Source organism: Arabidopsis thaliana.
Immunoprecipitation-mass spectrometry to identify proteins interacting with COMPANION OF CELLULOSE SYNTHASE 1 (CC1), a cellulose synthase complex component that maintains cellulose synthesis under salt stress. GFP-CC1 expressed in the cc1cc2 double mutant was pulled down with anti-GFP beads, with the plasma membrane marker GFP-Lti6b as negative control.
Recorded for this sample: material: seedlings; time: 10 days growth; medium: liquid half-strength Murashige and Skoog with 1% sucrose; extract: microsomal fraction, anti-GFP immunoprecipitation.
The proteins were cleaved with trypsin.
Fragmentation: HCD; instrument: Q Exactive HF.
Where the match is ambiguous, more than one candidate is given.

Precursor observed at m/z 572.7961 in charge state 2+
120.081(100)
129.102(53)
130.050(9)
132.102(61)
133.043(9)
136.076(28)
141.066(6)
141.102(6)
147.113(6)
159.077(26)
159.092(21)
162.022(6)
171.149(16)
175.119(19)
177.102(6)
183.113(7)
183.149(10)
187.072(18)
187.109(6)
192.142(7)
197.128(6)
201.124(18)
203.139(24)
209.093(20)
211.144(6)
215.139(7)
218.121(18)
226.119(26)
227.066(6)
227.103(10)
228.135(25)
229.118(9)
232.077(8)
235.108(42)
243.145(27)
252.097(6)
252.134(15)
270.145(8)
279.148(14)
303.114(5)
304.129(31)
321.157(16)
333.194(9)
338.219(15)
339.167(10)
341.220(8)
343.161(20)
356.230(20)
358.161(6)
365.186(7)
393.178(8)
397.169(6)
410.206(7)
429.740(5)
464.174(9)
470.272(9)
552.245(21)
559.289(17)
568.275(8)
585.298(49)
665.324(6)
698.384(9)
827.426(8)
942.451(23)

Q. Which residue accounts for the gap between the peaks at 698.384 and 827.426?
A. The residue matching the gap of 129.042 is glutamate (E), residue mass 129.043.

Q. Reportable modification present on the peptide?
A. Negative.

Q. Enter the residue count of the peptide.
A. The peptide is 10 residues long.

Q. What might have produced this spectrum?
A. NKLNDLEDAL
Chance of being right: 99%

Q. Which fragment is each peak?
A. 132.102 -> y1 | 585.298 -> b5 | 243.145 -> b2 | 226.119 -> b2-NH3 | 203.139 -> y2 | 942.451 -> b8 | 343.161 -> int. LND | 356.230 -> b3 | 338.219 -> b3-H2O | 470.272 -> b4 | 698.384 -> b6 | 568.275 -> b5-NH3 | 827.426 -> b7 | 358.161 -> int. DLE

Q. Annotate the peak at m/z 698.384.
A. The m/z 698.384 peak is b6, meaning the first 6 residues (NKLNDL), charge 1+.

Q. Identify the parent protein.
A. Keratin, type II cytoskeletal 1 (KRT1, P04264, Homo sapiens), residues 442 to 451.

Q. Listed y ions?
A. y1 and y2.

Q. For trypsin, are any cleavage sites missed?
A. Missed cleavages: 1; C-terminal to K2.